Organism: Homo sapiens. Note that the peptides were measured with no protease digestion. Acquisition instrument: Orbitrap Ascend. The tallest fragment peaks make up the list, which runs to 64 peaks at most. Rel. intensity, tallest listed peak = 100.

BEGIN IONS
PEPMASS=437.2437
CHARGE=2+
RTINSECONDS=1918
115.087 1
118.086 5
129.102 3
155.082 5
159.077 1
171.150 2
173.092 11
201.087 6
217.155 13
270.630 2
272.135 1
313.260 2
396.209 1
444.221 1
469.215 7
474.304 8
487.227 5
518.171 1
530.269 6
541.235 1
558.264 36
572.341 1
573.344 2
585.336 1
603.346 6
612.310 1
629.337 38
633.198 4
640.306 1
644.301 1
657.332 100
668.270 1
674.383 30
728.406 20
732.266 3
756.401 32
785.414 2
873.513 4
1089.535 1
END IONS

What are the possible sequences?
{"RDQSAVVV": "secure"}

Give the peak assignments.
118.086: y_1, 159.077: internal SA, 217.155: y_2, 270.630: b_5-H2O++, 272.135: b_2, 469.215: b_4-H2O, 487.227: b_4, 530.269: a_5, 541.235: b_5-NH3, 558.264: b_5, 629.337: a_6, 640.306: b_6-NH3, 657.332: b_6, 728.406: a_7, 756.401: b_7

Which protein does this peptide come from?
General transcription factor II-I repeat domain-containing protein 2A (GTF2IRD2, Q86UP8), residues 138 to 145; the same sequence is also encoded elsewhere (other genes: 2).

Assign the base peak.
m/z 657.332: b_6, the first 6 residues (RDQSAV), charge 1+.

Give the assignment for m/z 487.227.
Ion b_4 is the peak at m/z 487.227: the first 4 residues (RDQS), charge 1+.